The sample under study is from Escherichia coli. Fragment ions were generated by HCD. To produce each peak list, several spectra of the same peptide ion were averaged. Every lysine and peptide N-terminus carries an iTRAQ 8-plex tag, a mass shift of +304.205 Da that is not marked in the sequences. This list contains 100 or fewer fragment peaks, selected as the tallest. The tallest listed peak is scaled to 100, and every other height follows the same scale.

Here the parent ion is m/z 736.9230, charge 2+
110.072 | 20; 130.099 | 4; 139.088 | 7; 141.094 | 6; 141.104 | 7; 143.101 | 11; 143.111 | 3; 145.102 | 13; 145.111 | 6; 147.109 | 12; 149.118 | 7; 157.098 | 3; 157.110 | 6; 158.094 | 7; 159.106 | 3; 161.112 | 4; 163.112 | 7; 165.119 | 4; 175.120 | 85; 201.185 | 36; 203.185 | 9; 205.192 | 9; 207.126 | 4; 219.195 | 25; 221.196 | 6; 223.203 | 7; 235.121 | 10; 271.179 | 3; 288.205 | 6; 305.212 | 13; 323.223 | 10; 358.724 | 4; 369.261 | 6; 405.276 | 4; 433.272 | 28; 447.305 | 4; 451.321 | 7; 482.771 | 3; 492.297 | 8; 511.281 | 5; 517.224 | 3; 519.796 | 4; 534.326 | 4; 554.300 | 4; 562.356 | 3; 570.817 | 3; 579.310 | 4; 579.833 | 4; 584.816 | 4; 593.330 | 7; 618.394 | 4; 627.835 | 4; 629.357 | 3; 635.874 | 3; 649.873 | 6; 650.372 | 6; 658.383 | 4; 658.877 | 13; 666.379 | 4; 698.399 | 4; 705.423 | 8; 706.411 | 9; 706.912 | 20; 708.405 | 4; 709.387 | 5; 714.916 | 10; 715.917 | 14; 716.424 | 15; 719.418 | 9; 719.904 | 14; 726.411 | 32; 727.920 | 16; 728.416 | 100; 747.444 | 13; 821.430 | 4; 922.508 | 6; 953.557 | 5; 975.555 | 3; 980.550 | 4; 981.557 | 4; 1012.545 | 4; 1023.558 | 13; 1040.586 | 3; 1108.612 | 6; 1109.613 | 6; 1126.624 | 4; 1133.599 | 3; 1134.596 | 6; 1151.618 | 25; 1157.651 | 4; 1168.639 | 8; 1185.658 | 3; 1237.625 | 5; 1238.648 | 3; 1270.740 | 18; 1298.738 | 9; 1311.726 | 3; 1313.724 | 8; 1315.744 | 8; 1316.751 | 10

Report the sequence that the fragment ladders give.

The 2+ precursor at m/z 736.9230 corresponds to a neutral mass of 1471.831 Da.

y ions: C-terminus first, starting mass water plus a proton (19.018):
y1 175.120: +156.102 = R
y2 288.205: +113.085 = L/I
y4 492.297: +204.092 = maybe F + G; order not shown
y5 629.357: +137.060 = H
y6 726.411: +97.054 = P
y(n) 1040.586: +314.175 = a gap, left open
From the last y ion up to MH+: 432.25 = Q with the terminal +304.21

b series | from N-terminus | start H+ (1.007):
b1 433.272: +432.265 = Q with the terminal +304.21
b2 534.326: +101.054 = T
b4 747.444: +213.118 = maybe G + R, or N + V; order not shown
b6 981.557: +234.113 = maybe A + Y, or F + S, or H + P; order not shown
b8 1185.658: +204.101 = maybe F + G; order not shown
b9 1298.738: +113.080 = L/I
(MH+ - H2O) less the final b ion: 156.09 = R

From these steps alone: QT(213.118 Da)PH(204.101 Da)LR. Mass does not tell L from I, so L stands for either.

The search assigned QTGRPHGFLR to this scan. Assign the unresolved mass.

Gap 213.118 -> GR (213.123)
Gap 204.101 -> GF (204.090)
The peptide's calculated mass is 1471.831 Da.

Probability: 99%
Peak annotations:
imm(H)	110.072
y1-H2O	157.110
y1-NH3	158.094
y1	175.120
internal-PH-CO	207.126
internal-PH	235.121
y2-NH3	271.179
y2	288.205
tag ion	305.212
a1	405.276
b1	433.272
b6-NH3++	482.771
y4	492.297
b7-NH3++	511.281
b7++	519.796
b2	534.326
b8-NH3++	584.816
b8++	593.330
y5	629.357
b9++	649.873
b9++ M+1	650.372
y6-NH3	709.387
y6	726.411
precursor-H2O++	727.920
precursor-NH3++	728.416
b4	747.444
y8-NH3	922.508
a6	953.557
b6	981.557
y9-NH3	1023.558
y9	1040.586
a8	1157.651
b8	1185.658
a9	1270.740
b9	1298.738